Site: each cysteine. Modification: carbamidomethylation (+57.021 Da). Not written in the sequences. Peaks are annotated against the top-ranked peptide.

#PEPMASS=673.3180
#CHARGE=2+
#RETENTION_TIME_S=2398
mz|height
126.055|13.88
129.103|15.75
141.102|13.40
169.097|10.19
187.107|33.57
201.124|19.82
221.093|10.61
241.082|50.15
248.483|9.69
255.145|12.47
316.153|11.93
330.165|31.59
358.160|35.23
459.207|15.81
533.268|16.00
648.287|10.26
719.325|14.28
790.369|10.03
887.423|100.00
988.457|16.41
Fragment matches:
533.268,y5
648.287,y6
719.325,y7
790.369,y8
887.423,y9
988.457,y10
358.160,b3
459.207,b4
255.145,y2-NH3
241.082,b2-H2O
330.165,a3
141.102,internal-PA-CO
169.097,internal-PA
201.124,internal-VT
Peptide: [Acetyl]-TDVTPAADSSSPR
Estimated probability: 0.99
Elemental formula: C54H88N16O24
Mass error: +4.2 ppm
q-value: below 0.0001
Residues whose order the peaks leave open: T1-V3, S9-R13

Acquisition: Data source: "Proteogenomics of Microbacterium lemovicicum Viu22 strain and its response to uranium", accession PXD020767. Sampled organism(s): Microbacterium sp. LEw-1055. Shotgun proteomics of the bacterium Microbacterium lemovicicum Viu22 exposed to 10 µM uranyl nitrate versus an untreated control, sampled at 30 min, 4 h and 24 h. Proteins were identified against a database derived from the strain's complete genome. Digestion was done with trypsin. Acquired on Q Exactive HF.